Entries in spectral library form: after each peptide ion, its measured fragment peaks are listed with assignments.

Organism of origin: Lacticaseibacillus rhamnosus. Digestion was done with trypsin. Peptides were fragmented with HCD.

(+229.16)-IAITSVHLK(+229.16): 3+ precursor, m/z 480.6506
- 110.071: 1000 "immonium H"
- 122.820: 105
- 122.827: 90
- 140.098: 46
- 151.631: 113
- 151.640: 75
- 151.647: 68
- 152.001: 88
- 190.342: 135
- 191.894: 65
- 191.911: 100
- 191.921: 86
- 191.931: 86
- 214.353: 58
- 223.156: 63 "internal-HL-CO"
- 228.884: 116
- 228.898: 109
- 230.170: 247 "intact tag"
- 250.638: 56
- 250.660: 161
- 250.675: 103
- 250.689: 78
- 251.150: 80 "internal-HL"
- 281.280: 49
- 313.712: 557 "y3++"
- 343.255: 105 "b1"
- 375.275: 49
- 376.276: 608 "y1"
- 414.292: 108 "b2"
- 474.648: 63 "prec-H2O+++"
- 476.295: 81 "b7++"
- 477.062: 78
- 487.157: 51
- 487.268: 146
- 489.360: 772 "y2"
- 491.260: 73
- 491.313: 142
- 516.017: 68
- 527.376: 171 "b3"
- 610.413: 64 "b4-H2O"
- 615.017: 53
- 626.418: 268 "y3"
- 628.426: 150 "b4"
- 641.908: 122
- 687.458: 56 "a5"
- 697.447: 207 "b5-H2O"
- 715.454: 403 "b5"
- 761.360: 200
- 767.581: 124
- 767.681: 205
- 786.525: 102 "a6"
- 796.513: 210 "b6-H2O"
- 814.523: 202 "b6"
- 849.604: 61
- 853.108: 67
- 1142.686: 58
- 1325.181: 137
- 1353.471: 69
- 1411.447: 70
- 1428.026: 74
P(correct): 99%

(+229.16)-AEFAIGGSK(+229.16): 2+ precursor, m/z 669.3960
- 110.071: 57
- 120.081: 27 "immonium F"
- 122.826: 47
- 122.831: 30
- 151.639: 40
- 175.156: 39
- 176.159: 72
- 188.160: 29
- 190.326: 45
- 191.891: 28
- 191.911: 41
- 191.920: 38
- 191.930: 32
- 228.886: 71
- 230.170: 563 "intact tag"
- 248.588: 32
- 250.658: 29
- 273.212: 84 "a1"
- 301.207: 176 "b1"
- 376.275: 136 "y1"
- 402.254: 73 "a2"
- 430.250: 363 "b2"
- 447.310: 35
- 463.307: 48 "y2"
- 473.329: 99
- 487.212: 44
- 487.251: 27
- 491.305: 107
- 520.332: 100 "y3"
- 549.323: 72 "a3"
- 577.358: 416
- 578.354: 61
- 603.350: 66
- 620.361: 69 "a4"
- 636.409: 126
- 636.858: 72
- 636.912: 449
- 637.906: 60
- 648.355: 427 "b4"
- 660.391: 115 "prec-H2O++"
- 690.434: 272 "y5"
- 733.443: 63
- 761.250: 46
- 761.339: 38
- 761.449: 277
- 762.442: 95
- 767.677: 120
- 818.461: 58 "b6"
- 875.487: 30 "b7"
- 908.537: 168 "y7"
- 962.514: 47 "b8"
- 980.529: 57
- 1037.586: 151 "y8"
- 1049.137: 33
- 1108.616: 127
- 1114.691: 30
- 1115.688: 64
- 1162.638: 57
- 1178.657: 29
- 1179.657: 479
- 1180.490: 43
- 1180.658: 1000
- 1325.355: 55
- 1353.430: 48
P(correct): 99%

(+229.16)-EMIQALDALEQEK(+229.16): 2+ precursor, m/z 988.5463
- 136.076: 137
- 176.160: 97
- 190.345: 93
- 191.886: 91
- 191.895: 106
- 191.918: 102
- 191.943: 105
- 228.890: 313
- 230.170: 901 "intact tag"
- 250.650: 81
- 250.670: 126
- 331.217: 145 "a1"
- 359.213: 648 "b1"
- 376.276: 662 "y1"
- 462.259: 164 "a2"
- 477.126: 90
- 487.228: 115
- 487.297: 130
- 490.254: 1000 "b2"
- 491.202: 100
- 491.276: 106
- 491.334: 113
- 505.319: 316 "y2"
- 575.347: 273 "a3"
- 603.338: 837 "b3"
- 633.377: 506 "y3"
- 634.609: 80
- 703.404: 111 "a4"
- 731.398: 733 "b4"
- 759.483: 157
- 761.270: 131
- 761.344: 93
- 762.419: 446 "y4"
- 767.458: 117
- 767.606: 164
- 767.707: 159
- 802.435: 660 "b5"
- 875.504: 236 "y5"
- 915.522: 355 "b6"
- 946.542: 931 "y6"
- 979.544: 318 "prec-H2O++"
- 980.033: 701 "prec-NH3++"
- 1030.543: 809 "b7"
- 1061.567: 514 "y7"
- 1101.574: 322 "b8"
- 1174.653: 372 "y8"
- 1214.670: 311 "b9"
- 1245.692: 513 "y9"
- 1325.248: 121
- 1325.446: 103
- 1343.705: 196 "b10"
- 1353.399: 86
- 1356.723: 141 "y10-NH3"
- 1373.742: 375 "y10"
- 1411.278: 80
- 1471.769: 134 "b11"
- 1486.837: 231 "y11"
- 1600.811: 149 "b12"
- 1617.867: 215 "y12"
- 1746.920: 93
- 1800.938: 113
- 1817.954: 365
- 1818.953: 971
- 2032.241: 94
P(correct): 99%